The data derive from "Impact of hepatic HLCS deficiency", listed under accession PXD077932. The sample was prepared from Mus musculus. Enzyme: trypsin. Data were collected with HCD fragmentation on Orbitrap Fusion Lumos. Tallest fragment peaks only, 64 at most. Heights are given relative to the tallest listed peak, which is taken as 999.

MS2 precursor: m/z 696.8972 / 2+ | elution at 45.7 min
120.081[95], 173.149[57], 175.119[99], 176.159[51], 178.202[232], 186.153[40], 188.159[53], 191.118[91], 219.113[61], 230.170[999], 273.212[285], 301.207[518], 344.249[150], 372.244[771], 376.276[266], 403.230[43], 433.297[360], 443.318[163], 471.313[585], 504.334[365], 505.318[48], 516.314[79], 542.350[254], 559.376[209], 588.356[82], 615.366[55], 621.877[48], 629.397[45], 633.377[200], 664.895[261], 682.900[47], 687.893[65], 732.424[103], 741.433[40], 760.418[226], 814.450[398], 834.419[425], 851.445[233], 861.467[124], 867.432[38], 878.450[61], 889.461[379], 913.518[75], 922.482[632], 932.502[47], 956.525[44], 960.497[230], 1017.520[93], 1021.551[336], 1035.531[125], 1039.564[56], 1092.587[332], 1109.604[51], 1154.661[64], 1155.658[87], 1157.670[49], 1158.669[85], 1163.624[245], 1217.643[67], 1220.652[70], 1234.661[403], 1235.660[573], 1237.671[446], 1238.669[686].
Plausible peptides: {"(tmt)-QIAW(diox)EQK(tmt)": "90%"}
PTMs: a TMT 6/10/11-plex tag on the N-terminus, dioxidation on W4 and a TMT 6/10/11-plex tag on K7
Formula: C57[13C]8H103N13[15N]2O18
Calculated monoisotopic mass: 1391.7815 Da
Species: Mus musculus
Neutral mass: 1391.780 Da
Fragment ions: 230.17 is intact tag | 376.28 is y1 | 443.32 is a2 | 471.31 is b2 | 504.33 is y2 | 542.35 is b3 | 615.37 is y3-H2O | 633.38 is y3 | 687.89 is precursor-H2O²⁺ | 732.42 is a4 | 760.42 is b4 | 834.42 is y4-NH3 | 851.45 is y4 | 861.47 is a5 | 889.46 is b5 | 922.48 is y5 | 1017.52 is b6